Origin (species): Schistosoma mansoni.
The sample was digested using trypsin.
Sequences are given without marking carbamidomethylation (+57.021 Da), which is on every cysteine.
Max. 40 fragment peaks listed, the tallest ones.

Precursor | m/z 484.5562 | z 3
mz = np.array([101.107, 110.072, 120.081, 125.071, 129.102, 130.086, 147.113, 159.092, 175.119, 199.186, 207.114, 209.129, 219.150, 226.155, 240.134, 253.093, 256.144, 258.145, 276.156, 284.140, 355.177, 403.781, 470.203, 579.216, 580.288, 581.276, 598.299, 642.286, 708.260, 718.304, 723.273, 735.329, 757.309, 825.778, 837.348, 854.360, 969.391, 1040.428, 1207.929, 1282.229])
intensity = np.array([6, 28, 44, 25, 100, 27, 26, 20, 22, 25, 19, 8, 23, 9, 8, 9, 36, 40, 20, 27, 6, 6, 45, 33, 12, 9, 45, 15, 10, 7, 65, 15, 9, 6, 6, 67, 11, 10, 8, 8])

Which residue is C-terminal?
It is lysine (K).

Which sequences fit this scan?
KPWADPDNHDEK
Confidence: 99%

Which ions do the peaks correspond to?
129.102 y1-H2O
854.360 y7
470.203 internal PWAD
598.299 b5
258.145 y2-H2O
256.144 internal PW-CO
579.216 internal PDNHD
110.072 immonium H
130.086 y1-NH3
284.140 internal PW
147.113 y1
159.092 immonium W
276.156 y2
642.286 y5
580.288 b5-H2O
969.391 y8
708.260 internal PDNHDE
1040.428 y9
253.093 internal HD
581.276 b5-NH3
757.309 y6
226.155 b2
209.129 b2-NH3
101.107 a1
355.177 internal PWA

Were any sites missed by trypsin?
None present.

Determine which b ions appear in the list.
b2 and b5.